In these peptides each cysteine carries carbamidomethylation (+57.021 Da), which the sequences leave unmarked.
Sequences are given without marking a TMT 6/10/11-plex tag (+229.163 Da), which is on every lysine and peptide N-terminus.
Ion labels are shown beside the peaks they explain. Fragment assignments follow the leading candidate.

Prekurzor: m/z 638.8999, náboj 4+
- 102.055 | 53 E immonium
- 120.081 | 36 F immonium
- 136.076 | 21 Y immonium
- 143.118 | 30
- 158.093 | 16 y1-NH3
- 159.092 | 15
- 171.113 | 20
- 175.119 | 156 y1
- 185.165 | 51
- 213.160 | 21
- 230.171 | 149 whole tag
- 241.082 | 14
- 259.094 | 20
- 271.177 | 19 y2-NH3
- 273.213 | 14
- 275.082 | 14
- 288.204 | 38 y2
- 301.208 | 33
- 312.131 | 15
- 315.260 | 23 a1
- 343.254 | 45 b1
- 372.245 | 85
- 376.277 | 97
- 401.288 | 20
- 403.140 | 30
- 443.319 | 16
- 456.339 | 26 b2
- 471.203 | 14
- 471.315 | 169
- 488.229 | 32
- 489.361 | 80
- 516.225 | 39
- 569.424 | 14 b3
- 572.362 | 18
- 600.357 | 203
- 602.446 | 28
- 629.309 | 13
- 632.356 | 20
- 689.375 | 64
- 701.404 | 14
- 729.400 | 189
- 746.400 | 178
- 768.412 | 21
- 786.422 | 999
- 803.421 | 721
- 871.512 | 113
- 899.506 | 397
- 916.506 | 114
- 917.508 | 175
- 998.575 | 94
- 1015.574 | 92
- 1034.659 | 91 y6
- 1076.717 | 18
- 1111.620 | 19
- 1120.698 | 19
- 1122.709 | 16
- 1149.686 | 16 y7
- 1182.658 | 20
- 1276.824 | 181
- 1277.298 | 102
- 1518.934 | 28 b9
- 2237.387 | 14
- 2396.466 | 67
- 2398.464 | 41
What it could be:
  LIINSLYKN(+0.98)KEIFLR: fairly high
Elemental formula: C112[13C]12H205N24[15N]3O29
Calculated monoisotopic mass: 2551.5710 Da
Mass error: -0.2 ppm
Bonds covered: 7 of 14
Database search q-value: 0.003
From protein: Endoplasmin (HSP90B1, P14625)
Residues: 88-102
Precursor neutral mass: 2551.570 Da

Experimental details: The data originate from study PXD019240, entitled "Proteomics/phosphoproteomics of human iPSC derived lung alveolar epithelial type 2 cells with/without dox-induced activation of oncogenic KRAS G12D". The analysed material came from Homo sapiens. The sample: strain: iPSC line with NKX2-1 GFP and SFTPC tdTomato reporters; material: iPSC-derived alveolar epithelial type 2 cells; genotype: doxycycline-inducible KRAS G12D in AAVS1; extract: whole proteome; tmt mix: doxycycline vs vehicle. Enzymatic digestion was performed using trypsin. These spectra were measured on Q Exactive HF-X. Peaks come from MaxQuant's processed lists, in which most multiply charged fragments are given as 1+.